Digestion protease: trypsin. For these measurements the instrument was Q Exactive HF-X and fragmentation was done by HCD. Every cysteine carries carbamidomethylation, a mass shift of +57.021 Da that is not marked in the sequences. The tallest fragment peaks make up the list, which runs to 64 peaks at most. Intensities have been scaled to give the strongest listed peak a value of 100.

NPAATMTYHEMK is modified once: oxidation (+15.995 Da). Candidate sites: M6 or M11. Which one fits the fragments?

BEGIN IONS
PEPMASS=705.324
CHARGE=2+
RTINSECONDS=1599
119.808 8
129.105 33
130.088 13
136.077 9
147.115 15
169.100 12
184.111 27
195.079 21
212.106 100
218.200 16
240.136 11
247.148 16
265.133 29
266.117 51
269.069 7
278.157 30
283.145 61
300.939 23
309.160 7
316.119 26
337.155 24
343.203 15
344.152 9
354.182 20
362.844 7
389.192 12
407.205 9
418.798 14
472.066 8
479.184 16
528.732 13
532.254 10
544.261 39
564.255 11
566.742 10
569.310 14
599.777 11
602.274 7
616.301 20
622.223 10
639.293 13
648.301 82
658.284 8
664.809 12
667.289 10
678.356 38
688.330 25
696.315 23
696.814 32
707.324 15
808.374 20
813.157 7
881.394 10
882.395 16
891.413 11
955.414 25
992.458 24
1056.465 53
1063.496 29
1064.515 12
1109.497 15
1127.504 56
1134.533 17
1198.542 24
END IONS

The site turns out to be M6: NPAATM[Oxidation]TYHEMK. On the basis of y2 at 278.157, y4 at 544.261 and y6 at 808.374, the site that fits is M6, not M11.

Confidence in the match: 0.99
Fragment ions: y1 147.115 | y2 278.157 | y3 407.205 | y4 544.261 | y5 707.324 | y6 808.374 | y7 955.414 | y8 1056.465 | y8++ 528.732 | y9 1127.504 | y9++ 564.255 | y10 1198.542 | y10++ 599.777 | y11++ 648.301 | b2 212.106 | b3 283.145 | b4 354.182 | b6 602.274 | b10++ 566.742 | y1-H2O 129.105 | y1-NH3 130.088 | y3-H2O 389.192 | y7-CH4SO 891.413 | y8-CH4SO 992.458 | y9-CH4SO 1063.496 | y9-H2O 1109.497 | y9-CH4SO++ 532.254 | y10-CH4SO 1134.533 | y11-CH4SO++ 616.301 | y11-H2O++ 639.293 | b2-NH3 195.079 | b3-H2O 265.133 | b3-NH3 266.117 | b4-NH3 337.155 | a2 184.111 | precursor-H2O++ 696.315 | precursor-NH3++ 696.814 | int PA 169.100 | int PAA 240.136 | immonium Y 136.077